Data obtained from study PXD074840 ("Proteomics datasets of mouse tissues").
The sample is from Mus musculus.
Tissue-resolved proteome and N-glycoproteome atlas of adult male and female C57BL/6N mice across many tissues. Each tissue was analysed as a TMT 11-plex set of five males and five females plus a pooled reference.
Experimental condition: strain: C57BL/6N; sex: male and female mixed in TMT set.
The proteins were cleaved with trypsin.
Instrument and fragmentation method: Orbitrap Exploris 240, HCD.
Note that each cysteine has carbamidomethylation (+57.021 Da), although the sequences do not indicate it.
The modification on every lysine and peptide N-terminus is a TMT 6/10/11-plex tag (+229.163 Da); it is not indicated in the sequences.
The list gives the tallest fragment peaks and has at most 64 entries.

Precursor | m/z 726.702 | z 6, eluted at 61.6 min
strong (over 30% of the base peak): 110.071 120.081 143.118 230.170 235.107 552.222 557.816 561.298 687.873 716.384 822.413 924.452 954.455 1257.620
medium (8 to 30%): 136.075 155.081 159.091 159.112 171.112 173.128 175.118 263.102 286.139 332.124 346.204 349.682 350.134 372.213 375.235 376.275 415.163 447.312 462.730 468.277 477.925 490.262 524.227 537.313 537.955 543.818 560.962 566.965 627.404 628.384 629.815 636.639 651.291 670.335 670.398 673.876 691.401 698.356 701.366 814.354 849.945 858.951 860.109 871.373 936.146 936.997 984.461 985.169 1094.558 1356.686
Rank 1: THSDSKPYGPTSVGLDFSLPGMEHVYGIPEHADSLR
Est. probability: 0.90
Alternatives: n/a
Elemental formula: C188[13C]8H298N48[15N]2O60S; Bonds covered: 17 of 35; Source protein: Neutral alpha-glucosidase AB (Ganab, Q8BHN3); Protein positions: 232-267; Residues whose order the peaks leave open: T1-H2, S3-D4, S5-K6, P7-Y8, P10-S12, V13-G14, L15-L19, P20-H24, G27-I28, P29-E30, S34-L35
Explained peaks: {"y1": 175.118, "y3": 375.235, "y4": 490.262, "y5": 561.298, "y6": 698.356, "y6(2+)": 349.682, "y8": 924.452, "y8(2+)": 462.730, "y10": 1094.558, "y11": 1257.620, "y12": 1356.686, "y17(2+)": 954.455, "y17(3+)": 636.639, "b2": 468.277, "b4": 670.335, "b6(2+)": 557.816, "b6(3+)": 372.213, "b8(2+)": 687.873, "b9(2+)": 716.384, "b9(3+)": 477.925, "b12(2+)": 858.951, "b14(2+)": 936.997, "b12-H2O(2+)": 849.945, "internal-GL-CO": 143.118, "internal-GP": 155.081, "internal-GL": 171.112, "internal-FS": 235.107, "internal-DF": 263.102, "internal-PTS": 286.139, "internal-DFS-H2O": 332.124, "internal-DFS": 350.134, "internal-PGME": 415.163, "internal-PGMEH": 552.222, "internal-PGMEHV": 651.291, "imm(H)": 110.071, "imm(F)": 120.081, "imm(Y)": 136.075, "whole tag": 230.170}